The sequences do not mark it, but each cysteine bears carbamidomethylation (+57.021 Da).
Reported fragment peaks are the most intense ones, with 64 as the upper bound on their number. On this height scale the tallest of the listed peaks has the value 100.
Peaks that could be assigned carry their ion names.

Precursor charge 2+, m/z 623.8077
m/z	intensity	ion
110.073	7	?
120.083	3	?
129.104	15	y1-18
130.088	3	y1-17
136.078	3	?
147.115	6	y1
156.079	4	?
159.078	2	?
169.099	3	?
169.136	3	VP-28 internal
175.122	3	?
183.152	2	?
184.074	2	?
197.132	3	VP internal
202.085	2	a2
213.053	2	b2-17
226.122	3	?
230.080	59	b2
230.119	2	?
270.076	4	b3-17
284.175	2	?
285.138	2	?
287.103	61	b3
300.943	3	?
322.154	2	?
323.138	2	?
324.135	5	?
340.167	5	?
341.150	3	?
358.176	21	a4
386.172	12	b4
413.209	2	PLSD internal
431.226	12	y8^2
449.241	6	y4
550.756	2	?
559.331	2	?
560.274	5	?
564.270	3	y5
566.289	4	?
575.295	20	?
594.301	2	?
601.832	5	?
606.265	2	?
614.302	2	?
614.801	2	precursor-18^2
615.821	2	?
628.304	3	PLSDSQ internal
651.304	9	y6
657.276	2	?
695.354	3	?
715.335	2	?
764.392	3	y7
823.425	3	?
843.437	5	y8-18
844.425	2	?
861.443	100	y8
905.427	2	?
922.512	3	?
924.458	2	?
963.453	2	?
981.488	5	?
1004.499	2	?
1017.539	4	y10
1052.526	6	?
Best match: NDGVPLSDSQSK (confidence 0.99)
Mods: none
Formula: C50H83N15O22
Monoisotopic mass: 1245.5837 Da
Precursor mass error: +13.7 ppm
Cleavages seen: 8 of 11
From protein: Bacteriocin immunity protein (CKN69_01045, A0A7Z8G5J1)
Residues: 72-83
Organism: Carnobacterium divergens
Measured neutral mass: 1245.601 Da
Stretches of unproven order: N1-D2, S9-S11

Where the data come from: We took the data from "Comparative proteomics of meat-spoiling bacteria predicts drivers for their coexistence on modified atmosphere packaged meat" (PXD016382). The protein sample was treated with trypsin for digestion. Recorded with HCD fragmentation (instrument: Q Exactive HF-X).